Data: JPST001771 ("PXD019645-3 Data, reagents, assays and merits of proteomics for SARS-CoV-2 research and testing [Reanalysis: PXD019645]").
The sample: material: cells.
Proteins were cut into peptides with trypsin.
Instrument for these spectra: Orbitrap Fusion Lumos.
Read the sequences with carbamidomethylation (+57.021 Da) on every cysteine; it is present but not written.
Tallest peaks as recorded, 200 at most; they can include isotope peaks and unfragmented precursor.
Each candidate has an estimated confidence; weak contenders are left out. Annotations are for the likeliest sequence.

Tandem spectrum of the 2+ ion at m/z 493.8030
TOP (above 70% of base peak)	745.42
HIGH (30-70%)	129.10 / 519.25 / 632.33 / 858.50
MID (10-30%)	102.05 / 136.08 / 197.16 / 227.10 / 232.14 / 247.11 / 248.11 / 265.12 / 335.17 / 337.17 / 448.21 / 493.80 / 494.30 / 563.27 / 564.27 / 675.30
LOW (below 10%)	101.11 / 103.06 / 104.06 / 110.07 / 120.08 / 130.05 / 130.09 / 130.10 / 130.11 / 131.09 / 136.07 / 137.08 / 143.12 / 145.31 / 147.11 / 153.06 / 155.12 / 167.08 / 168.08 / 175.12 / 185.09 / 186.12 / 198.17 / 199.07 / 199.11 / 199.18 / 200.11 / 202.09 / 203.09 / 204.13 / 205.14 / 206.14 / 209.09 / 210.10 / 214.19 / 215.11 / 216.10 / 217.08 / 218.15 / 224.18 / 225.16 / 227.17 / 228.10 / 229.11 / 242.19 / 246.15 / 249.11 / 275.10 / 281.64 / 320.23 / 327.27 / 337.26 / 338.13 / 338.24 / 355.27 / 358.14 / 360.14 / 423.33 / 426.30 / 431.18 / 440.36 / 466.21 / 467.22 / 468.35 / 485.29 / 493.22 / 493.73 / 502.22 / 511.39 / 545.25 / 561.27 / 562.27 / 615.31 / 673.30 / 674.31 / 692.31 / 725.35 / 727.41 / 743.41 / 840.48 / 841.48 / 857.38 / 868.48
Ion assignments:
mz,ion
175.12,y_1
232.14,y_2
448.21,y_4
519.25,y_5
632.33,y_6
745.42,y_7
858.50,y_8
242.19,b_2
355.27,b_3
468.35,b_4
215.11,y_2-NH3
431.18,y_4-NH3
216.10,y_4-NH3^2+
615.31,y_6-NH3
727.41,y_7-H2O
841.48,y_8-NH3
224.18,b_2-H2O
225.16,b_2-NH3
337.26,b_3-H2O
338.24,b_3-NH3
101.11,a_1
214.19,a_2
327.27,a_3
440.36,a_4
485.29,p-NH3^2+
493.80,p^2+
199.07,internal-SE-H2O
199.18,internal-LL-CO
217.08,internal-SE
227.17,internal-LL
102.05,immonium E
103.06,immonium E iso1
What it could be:
#1 KLLLASEGR - 0.99
Modifications: none; Theoretical neutral mass: 985.5920 Da; Backbone bonds with an ion: 7 of 8; Neutral mass: 985.591 Da